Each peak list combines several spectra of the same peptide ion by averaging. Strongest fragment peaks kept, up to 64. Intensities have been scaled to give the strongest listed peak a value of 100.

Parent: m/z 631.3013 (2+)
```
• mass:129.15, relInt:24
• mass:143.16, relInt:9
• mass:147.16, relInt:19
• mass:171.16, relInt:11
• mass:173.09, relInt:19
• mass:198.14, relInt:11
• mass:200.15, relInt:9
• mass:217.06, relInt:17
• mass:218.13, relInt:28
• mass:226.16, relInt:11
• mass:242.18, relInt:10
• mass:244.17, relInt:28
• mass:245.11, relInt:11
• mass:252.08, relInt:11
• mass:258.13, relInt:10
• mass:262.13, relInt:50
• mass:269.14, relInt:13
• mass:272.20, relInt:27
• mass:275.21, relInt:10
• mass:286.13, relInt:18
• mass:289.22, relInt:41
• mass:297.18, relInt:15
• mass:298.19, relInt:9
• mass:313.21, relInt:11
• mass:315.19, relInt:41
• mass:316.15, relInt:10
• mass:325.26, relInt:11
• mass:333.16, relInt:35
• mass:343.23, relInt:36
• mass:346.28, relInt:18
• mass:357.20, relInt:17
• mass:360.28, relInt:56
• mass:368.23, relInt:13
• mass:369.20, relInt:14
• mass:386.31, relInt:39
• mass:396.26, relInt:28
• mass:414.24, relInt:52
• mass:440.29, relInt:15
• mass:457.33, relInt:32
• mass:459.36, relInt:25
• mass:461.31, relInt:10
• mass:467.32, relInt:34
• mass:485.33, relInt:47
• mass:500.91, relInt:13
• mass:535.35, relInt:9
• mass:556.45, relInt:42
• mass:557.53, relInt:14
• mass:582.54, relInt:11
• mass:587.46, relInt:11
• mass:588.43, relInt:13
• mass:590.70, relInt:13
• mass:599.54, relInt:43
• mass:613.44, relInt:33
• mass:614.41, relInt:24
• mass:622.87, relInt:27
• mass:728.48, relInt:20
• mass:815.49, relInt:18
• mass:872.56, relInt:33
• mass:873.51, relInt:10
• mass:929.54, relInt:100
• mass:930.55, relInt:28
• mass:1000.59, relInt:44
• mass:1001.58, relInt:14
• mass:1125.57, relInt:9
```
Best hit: M[+15.9949]NAGGSGDVGRPK (high)
Modified residues: oxidation on M1
Elemental formula: C49H84N18O19S
Theoretical neutral mass: 1260.5881 Da
Intensity explained: 40%
Backbone bonds with an ion: 9 of 12
Residues the ladder does not order: M1-N2, G7-D8, G10-R11
Ions assigned:
m/z 129.15: y1-H2O
m/z 147.16: y1
m/z 226.16: y2-H2O
m/z 244.17: y2
m/z 262.13: b2
m/z 315.19: b3-H2O
m/z 333.16: b3
m/z 440.29: y4-NH3
m/z 457.33: y4
m/z 500.91: y11²⁺ or b11-H2O²⁺
m/z 556.45: y5
m/z 557.53: y5 M+1
m/z 728.48: y7
m/z 815.49: y8
m/z 872.56: y9
m/z 873.51: y9 M+1
m/z 929.54: y10
m/z 930.55: y10 M+1
m/z 1000.59: y11
m/z 1001.58: y11 M+1

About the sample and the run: Sampled organism(s): Zea mays. Tandem mass spectra were obtained by HCD. Fragments were measured at unit resolution, so match them within 0.5 m/z.